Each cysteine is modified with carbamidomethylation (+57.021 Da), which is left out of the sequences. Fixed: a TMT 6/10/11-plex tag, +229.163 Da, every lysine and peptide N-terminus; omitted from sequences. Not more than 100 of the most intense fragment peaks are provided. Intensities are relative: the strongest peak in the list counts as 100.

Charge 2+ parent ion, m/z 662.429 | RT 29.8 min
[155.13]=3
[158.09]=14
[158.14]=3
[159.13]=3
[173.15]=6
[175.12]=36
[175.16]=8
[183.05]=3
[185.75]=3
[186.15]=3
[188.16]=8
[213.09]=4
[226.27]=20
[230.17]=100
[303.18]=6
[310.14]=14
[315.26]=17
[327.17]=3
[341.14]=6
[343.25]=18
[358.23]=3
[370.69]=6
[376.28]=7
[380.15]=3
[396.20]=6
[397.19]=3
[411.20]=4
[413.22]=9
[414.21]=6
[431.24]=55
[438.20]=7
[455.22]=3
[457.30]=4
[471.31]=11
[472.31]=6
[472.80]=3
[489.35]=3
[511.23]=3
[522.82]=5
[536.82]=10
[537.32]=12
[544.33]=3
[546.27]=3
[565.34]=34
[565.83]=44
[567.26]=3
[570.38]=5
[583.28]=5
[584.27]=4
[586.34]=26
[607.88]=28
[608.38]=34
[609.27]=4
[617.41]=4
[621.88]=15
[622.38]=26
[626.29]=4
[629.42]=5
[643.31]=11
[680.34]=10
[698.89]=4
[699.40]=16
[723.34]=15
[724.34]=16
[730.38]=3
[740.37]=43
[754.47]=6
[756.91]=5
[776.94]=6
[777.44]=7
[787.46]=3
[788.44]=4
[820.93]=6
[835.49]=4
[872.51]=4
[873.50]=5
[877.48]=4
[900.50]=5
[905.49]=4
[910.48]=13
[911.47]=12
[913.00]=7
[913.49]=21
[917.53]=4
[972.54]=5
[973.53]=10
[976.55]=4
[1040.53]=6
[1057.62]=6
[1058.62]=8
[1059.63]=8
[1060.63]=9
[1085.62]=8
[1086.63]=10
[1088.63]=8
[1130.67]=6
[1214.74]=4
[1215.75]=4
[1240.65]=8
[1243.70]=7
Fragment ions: {"y(1)": 376.28, "y(2)": 489.35, "y(3)": 617.41, "y(4)": 754.47, "b(1)": 358.23, "b(2)": 457.30, "b(3)": 570.38, "b(5)": 835.49, "tag ion": 230.17}
Potential peptides:
  QVLHQLK | 0.90
Calculated monoisotopic mass: 1322.8440 Da
Intensity explained: 13%
Protein: Centromere/kinetochore protein zw10 homolog (ZW10, O43264)
Position in protein: 628-634
Taxon: Homo sapiens
Neutral mass: 1322.843 Da
Residues the ladder does not order: none

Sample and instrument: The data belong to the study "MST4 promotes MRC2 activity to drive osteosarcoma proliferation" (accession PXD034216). The biological source of the sample is Homo sapiens. The sample: strain: SaOS-2; material: osteosarcoma cells; tmt mix: MST4 overexpression and empty vector control, three replicates each. Enzyme used for proteolysis: trypsin. MS/MS on Orbitrap Fusion, fragmentation by HCD.